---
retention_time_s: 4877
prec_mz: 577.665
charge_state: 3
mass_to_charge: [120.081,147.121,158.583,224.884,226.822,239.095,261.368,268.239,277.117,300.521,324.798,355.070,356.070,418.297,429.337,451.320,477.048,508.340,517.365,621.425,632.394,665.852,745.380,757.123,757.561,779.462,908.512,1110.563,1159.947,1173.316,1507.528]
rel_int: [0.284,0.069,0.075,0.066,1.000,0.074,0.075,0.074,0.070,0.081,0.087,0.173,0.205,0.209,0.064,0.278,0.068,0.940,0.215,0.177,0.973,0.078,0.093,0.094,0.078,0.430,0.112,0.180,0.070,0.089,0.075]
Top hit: (tmtpro)-LVDFESDLGK(tmtpro)
Assignment confidence: confident
PTMs: a TMTpro tag on the N-terminus and a TMTpro tag on K10
Intensity explained: 59%
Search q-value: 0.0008
Residues whose order the peaks leave open: S6-D7
Fragment annotation: [(120.081, "Imm-F"), (277.117, "FE internal"), (418.297, "b1+"), (451.320, "y1+"), (508.340, "y2+"), (517.365, "b2+"), (621.425, "y3+"), (632.394, "b3+"), (779.462, "b4+"), (908.512, "b5+"), (1110.563, "b7+")]

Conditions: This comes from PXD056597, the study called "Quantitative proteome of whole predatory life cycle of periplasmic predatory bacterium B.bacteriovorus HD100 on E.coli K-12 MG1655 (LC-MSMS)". Source species: Bdellovibrio bacteriovorus HD100. Proteolytic enzyme: trypsin. Acquisition instrument: Orbitrap Fusion Lumos.